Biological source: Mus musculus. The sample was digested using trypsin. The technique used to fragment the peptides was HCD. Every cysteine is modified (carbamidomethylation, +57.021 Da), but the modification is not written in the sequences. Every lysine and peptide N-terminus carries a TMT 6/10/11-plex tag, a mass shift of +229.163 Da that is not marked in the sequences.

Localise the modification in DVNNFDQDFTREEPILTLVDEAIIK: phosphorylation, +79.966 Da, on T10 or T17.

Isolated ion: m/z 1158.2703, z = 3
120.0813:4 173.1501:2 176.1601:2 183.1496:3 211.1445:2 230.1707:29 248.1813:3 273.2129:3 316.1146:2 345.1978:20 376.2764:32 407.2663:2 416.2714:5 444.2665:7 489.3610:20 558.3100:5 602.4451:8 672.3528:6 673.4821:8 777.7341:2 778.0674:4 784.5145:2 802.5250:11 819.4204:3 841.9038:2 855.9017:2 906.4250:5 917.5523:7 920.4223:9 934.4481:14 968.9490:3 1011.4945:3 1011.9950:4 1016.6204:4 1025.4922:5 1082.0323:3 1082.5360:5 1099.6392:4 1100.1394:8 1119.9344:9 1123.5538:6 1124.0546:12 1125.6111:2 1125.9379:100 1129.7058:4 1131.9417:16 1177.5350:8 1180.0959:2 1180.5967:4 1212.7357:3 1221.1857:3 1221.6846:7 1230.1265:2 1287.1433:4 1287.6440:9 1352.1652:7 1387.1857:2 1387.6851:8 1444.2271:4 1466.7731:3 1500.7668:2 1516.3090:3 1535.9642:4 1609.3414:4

It is T17, and not T10, that fits b13++ at 920.4223, b15++ at 1025.4922 and b16++ at 1082.0323. T17 is the modified position, so the peptide reads DVNNFDQDFTREEPILT[+79.9663]LVDEAIIK.

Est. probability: 99%
Peaks accounted for: 376.28 y1+, 230.17 whole tag, 489.36 y2+, 345.20 b1+, 934.45 b6+, 1124.05 b17-H3PO4++ isotope, 802.53 y5+, 1287.64 b20-H3PO4++ isotope, 920.42 b13++, 1100.14 y17-H3PO4++ isotope, 602.45 y3+, 1177.54 b8+, 673.48 y4+, 917.55 y6+, 444.27 b2+, 1221.68 y19-H3PO4++ isotope, 1123.55 b17-H3PO4++, 672.35 b4+, 558.31 b3+, 1025.49 b15++, 1082.54 b16++ isotope, 416.27 a2+, 1016.62 y7+, 1180.60 b18-H3PO4++ isotope, 1099.64 y17-H3PO4++, 1129.71 y8+, 120.08 F immonium, 1535.96 y12-H3PO4+, 1287.14 b20-H3PO4++, 819.42 b5+, 1082.03 b16++, 183.15 int PI-CO, 968.95 b14++, 1212.74 y9-H3PO4+, 1221.19 y19-H3PO4++, 855.90 b12++, 1125.61 parent-H3PO4+++, 784.51 y5-H2O+, 211.14 int PI, 316.11 int DEA, 1387.19 b22-H3PO4++, 1180.10 b18-H3PO4++